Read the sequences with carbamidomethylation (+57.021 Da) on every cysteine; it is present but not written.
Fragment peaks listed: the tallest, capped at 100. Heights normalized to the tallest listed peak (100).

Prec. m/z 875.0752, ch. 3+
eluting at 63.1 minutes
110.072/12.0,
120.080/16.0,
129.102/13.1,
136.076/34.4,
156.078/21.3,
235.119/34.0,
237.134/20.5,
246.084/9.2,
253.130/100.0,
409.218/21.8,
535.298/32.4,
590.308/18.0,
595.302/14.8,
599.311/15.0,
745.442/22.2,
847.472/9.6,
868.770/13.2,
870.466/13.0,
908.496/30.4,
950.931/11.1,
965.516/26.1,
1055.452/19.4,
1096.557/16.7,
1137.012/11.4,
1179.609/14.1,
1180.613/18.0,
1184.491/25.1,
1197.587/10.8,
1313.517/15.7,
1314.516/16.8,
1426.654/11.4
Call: VHGQLPLYGMTIEESEDEWGVPH
Match probability: 99%
Formula: C117H171N29O38S; Precursor error: -0.9 ppm; Explained intensity: 83%; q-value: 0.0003; Protein match: FERM, ARHGEF and pleckstrin domain-containing protein 1 (FARP1, Q9Y4F1); Position in protein: 801-823; Peptide ends: one end was not made by the enzyme; Stretches of unproven order: V1-H2, G3-L5, P6-L7, S15-E18, G20-V21
Peak labels: [(156.078, "y1"), (253.130, "y2"), (409.218, "y4"), (595.302, "y5"), (1055.452, "y9"), (1184.491, "y10"), (1313.517, "y11"), (237.134, "b2"), (535.298, "b5"), (745.442, "b7"), (908.496, "b8"), (965.516, "b9"), (1096.557, "b10"), (1197.587, "b11"), (599.311, "b11(2+)"), (235.119, "y2-H2O"), (1179.609, "b11-H2O"), (590.308, "b11-H2O(2+)"), (110.072, "H immonium"), (136.076, "Y immonium"), (1180.613, "b11-H2O 13C"), (1314.516, "y11 13C")]

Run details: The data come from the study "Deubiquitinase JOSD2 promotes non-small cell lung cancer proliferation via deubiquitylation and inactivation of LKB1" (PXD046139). Species sampled: Homo sapiens. The sample: material: cell lysate affinity pull-down. Enzyme: trypsin. Peptides were fragmented with HCD and the spectra were recorded on Q Exactive Plus.